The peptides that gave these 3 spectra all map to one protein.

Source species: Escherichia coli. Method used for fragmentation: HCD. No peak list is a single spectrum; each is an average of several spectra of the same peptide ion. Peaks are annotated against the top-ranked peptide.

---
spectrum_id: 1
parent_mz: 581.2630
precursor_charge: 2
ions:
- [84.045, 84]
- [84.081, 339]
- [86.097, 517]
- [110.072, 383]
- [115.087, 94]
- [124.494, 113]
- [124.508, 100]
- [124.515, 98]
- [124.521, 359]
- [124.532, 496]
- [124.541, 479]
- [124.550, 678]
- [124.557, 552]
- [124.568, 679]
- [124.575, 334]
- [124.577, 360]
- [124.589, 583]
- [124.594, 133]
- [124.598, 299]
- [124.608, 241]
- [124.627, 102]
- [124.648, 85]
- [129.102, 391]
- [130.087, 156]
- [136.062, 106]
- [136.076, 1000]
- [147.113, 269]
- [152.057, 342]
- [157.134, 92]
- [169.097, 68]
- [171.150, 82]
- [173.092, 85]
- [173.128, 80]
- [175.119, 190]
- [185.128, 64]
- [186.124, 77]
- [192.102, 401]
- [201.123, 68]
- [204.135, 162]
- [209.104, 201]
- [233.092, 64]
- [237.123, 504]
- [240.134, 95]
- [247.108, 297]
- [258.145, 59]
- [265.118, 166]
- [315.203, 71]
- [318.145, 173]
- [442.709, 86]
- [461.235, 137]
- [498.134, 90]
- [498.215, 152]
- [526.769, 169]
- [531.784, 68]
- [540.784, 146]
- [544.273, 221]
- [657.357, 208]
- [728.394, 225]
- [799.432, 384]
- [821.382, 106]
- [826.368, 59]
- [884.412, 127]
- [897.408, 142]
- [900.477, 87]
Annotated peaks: 84.045 (E-H2O immonium); 84.081 (K-NH3 immonium); 86.097 (L/I immonium); 129.102 (y1-H2O); 130.087 (y1-NH3); 136.076 (Y immonium); 147.113 (y1); 186.124 (y2-H2O); 204.135 (y2); 237.123 (a2); 247.108 (b2-H2O); 265.118 (b2); 318.145 (b3-H2O); 461.235 (y5); 544.273 (y6-H3PO4); 657.357 (y7-H3PO4); 728.394 (y8-H3PO4); 799.432 (y9-H3PO4); 826.368 (y8); 897.408 (y9); 900.477 (y10-H3PO4)
Peptide call: YTAAIT[Phospho]GAEGK - 99%

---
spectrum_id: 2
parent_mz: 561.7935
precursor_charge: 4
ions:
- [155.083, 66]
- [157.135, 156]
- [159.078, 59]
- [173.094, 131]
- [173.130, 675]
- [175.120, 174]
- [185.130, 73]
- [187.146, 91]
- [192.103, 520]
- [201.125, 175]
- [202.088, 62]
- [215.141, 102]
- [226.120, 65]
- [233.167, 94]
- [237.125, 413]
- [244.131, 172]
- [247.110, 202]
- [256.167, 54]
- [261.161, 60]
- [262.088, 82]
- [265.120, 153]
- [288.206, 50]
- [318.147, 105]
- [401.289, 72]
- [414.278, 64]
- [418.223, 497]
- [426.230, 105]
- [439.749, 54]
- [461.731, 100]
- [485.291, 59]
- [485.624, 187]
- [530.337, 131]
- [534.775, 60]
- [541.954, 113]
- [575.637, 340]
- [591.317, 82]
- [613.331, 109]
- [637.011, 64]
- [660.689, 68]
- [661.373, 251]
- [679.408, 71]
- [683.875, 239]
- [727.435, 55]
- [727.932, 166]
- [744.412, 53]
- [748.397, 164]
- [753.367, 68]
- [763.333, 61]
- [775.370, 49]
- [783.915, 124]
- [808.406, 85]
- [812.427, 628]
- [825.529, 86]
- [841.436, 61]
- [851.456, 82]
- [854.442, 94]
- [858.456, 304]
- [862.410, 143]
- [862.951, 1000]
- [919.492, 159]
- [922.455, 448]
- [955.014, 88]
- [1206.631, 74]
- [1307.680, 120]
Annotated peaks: 155.083 (int(TA-H2O)); 157.135 (int(AI-CO)); 159.078 (int(TG)); 173.094 (int(TA)); 175.120 (y1); 185.130 (int(AI)); 187.146 (int(IT-CO)); 215.141 (int(IT)); 226.120 (int(TAA-H2O)); 237.125 (a2); 244.131 (int(TAA)); 247.110 (b2-H2O); 256.167 (int(AAI)); 265.120 (b2); 318.147 (b3-H2O); 418.223 (y3); 534.775 (y8(2+)); 541.954 (y14(3+)); 575.637 (y15(3+)); 591.317 (y9(2+)); 613.331 (y16(3+)); 637.011 (y17(3+)); 660.689 (y18(3+)); 683.875 (y11(2+)); 748.397 (y12(2+)); 783.915 (y13(2+)); 812.427 (y14(2+)); 854.442 (y15-NH3(2+)); 862.951 (y15(2+)); 919.492 (y16(2+)); 955.014 (y17(2+))
Peptide call: YTAAITGAEGKIHRLEDWGR - 99%

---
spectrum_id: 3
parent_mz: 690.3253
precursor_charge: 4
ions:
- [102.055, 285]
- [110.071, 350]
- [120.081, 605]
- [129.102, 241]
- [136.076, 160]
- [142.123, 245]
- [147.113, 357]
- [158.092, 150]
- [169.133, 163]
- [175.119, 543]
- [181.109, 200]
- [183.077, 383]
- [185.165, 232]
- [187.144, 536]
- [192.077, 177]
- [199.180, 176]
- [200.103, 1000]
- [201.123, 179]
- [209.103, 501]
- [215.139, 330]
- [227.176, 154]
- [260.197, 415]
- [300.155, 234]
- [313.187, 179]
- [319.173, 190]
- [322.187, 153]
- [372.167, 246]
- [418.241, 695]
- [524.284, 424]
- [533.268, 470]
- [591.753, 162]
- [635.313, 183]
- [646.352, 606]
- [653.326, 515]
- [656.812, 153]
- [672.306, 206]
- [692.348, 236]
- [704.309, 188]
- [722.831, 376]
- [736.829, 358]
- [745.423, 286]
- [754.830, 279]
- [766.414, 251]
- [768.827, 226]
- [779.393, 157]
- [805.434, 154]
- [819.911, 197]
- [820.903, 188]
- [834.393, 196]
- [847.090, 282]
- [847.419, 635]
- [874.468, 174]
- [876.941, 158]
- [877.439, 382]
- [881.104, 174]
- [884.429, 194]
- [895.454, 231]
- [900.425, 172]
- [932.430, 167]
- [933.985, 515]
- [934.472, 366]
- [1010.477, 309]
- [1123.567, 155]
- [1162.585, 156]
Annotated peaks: 102.055 (E immonium); 110.071 (H immonium); 120.081 (F immonium); 136.076 (Y immonium); 158.092 (y1-NH3); 175.119 (y1); 181.109 (a2); 209.103 (b2); 322.187 (y2); 372.167 (b3); 524.284 (y4); 591.753 (b10(2+)); 635.313 (y5-H2O); 653.326 (y5); 704.309 (b12(2+)); 766.414 (y6); 768.827 (b13(2+)); 877.439 (y7-H2O); 895.454 (y7); 932.430 (b16(2+)); 1010.477 (y8); 1123.567 (y9)
Peptide call: AHYVLM[Oxidation]NVEAPQEVIDELETTFR + a potassium ion in place of a proton (+37.956 Da) (site open) - 99%

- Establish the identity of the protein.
  Small ribosomal subunit protein bS6 (rpsF, P02358).

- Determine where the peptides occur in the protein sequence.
  YTAAITGAEGK (25-35), YTAAITGAEGKIHRLEDWGR (25-44), AHYVLMNVEAPQEVIDELETTFR (57-79).

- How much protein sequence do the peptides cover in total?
  The sequence coverage is 43 of 135 residues, equal to 32%.